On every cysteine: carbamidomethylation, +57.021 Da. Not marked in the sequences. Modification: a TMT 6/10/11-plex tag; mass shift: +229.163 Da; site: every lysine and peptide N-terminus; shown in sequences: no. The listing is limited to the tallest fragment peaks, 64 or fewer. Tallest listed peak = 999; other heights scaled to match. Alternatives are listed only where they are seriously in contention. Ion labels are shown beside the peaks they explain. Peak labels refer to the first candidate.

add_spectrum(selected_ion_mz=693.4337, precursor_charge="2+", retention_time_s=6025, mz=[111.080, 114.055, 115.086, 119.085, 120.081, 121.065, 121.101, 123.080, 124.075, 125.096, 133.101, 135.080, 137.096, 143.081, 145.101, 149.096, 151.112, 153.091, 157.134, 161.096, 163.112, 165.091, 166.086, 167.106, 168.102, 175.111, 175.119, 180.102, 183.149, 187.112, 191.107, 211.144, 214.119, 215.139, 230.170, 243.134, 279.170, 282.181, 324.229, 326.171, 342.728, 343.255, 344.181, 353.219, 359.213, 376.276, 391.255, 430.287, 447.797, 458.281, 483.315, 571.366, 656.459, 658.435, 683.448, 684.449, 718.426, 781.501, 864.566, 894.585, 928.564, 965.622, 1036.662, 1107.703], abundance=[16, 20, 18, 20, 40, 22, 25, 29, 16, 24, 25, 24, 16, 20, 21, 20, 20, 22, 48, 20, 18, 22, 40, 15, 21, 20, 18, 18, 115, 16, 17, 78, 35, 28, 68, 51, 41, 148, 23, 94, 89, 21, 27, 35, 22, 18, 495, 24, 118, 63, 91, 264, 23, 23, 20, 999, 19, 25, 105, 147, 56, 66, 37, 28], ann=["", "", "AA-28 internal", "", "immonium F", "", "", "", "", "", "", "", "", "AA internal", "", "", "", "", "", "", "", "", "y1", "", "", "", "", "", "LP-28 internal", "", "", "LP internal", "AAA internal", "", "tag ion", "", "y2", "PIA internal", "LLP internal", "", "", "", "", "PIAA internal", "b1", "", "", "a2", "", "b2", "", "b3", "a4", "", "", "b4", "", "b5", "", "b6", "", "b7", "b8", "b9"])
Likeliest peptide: EVLLPIAAALF [0.99]
Modifications: only the fixed ones
Elemental formula: C65[13C]4H113N12[15N]O16
Precursor error: -0.3 ppm
Share of listed intensity explained: 57%
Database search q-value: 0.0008
Order taken from the database: none

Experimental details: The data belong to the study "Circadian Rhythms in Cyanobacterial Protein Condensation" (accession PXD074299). Sample: Synechococcus elongatus PCC 7942 = FACHB-805. Sample details: strain: PCC 7942; time: dusk; extract: insoluble pellet fraction. Proteins were subjected to digestion with trypsin. The peptide ions were fragmented by HCD; the mass spectrometer was Orbitrap Fusion Lumos.